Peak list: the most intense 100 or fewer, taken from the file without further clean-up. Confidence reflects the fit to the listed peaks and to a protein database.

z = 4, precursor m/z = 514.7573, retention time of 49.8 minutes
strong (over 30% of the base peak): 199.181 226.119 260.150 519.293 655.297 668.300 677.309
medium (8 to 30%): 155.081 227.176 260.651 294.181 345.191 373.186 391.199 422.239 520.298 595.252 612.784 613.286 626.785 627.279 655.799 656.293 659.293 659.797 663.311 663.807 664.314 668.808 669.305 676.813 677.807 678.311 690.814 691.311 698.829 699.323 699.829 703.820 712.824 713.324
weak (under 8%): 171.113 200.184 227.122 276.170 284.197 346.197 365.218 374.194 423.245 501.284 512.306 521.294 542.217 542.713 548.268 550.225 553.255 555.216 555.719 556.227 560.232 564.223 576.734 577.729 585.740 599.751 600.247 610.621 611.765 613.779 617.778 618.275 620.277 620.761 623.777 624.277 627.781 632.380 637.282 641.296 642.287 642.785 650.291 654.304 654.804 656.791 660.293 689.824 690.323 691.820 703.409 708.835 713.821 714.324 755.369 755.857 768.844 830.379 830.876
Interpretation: IIGLDQVAGMSETALPGAFK and a calcium ion in place of two protons (+37.947 Da), position not fixed by the fragments (prob. 90%)
Taxon: Homo sapiens
Annotation:
| m/z | ion |
|---|---|
| 199.181 | a2 |
| 200.184 | a2 M+1 |
| 226.119 | internal PGA |
| 227.122 | internal PGA M+1 |
| 227.176 | b2 |
| 260.150 | y5^2 |
| 260.651 | y5^2 M+1 |
| 276.170 | y2-H2O |
| 284.197 | b3 |
| 294.181 | y2 |
| 365.218 | y3 |
| 373.186 | internal PGAF |
| 422.239 | y4 |
| 423.245 | y4 M+1 |
| 512.306 | b5 |
| 519.293 | y5 |
| 520.298 | y5 M+1 |
| 623.777 | y12^2 |
| 624.277 | y12^2 M+1 |
| 632.380 | y6 |
| 650.291 | y13-H2O^2 |
| 659.293 | y13^2 |
| 659.797 | y13^2 M+1 |
| 660.293 | y13^2 M+2 |
| 703.409 | y7 |
| 708.835 | y14^2 |
| 830.379 | y16^2 |
| 830.876 | y16^2 M+1 |

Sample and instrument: organism=Homo sapiens. Conditions of this sample: strain: HEK293T; material: cells; genotype: overexpression of GFP-USF2; treatment: GFP-Trap pull-down (bait GFP-USF2); extract: GFP-Trap eluate. The protein sample was treated with trypsin for digestion. Which instrument and fragmentation? Orbitrap Exploris 240 and HCD.